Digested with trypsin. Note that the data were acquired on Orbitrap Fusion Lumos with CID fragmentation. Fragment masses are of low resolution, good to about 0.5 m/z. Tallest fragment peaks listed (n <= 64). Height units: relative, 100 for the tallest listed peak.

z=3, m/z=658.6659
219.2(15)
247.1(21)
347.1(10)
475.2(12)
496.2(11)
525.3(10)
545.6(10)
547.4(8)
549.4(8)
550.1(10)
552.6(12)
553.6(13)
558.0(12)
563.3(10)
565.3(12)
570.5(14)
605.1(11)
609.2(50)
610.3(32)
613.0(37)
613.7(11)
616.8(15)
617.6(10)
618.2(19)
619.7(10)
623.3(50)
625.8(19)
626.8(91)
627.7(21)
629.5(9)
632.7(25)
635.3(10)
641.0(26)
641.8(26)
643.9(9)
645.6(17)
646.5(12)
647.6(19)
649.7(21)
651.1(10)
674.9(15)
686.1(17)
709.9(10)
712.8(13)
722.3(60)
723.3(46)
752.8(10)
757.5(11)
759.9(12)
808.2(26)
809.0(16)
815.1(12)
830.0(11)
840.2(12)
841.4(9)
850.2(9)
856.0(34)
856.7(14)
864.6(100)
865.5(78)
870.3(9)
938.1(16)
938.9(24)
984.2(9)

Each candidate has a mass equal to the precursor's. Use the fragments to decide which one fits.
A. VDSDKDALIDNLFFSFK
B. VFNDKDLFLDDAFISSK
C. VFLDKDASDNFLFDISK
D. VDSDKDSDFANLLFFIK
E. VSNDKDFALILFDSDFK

Answer: C

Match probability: 99%
Matched peaks: [(347.1, "y3"), (609.2, "y5"), (722.3, "y6"), (808.2, "y14++"), (864.6, "y15++"), (938.1, "y16++"), (247.1, "b2"), (475.2, "b4"), (496.2, "b9++"), (626.8, "b11++")]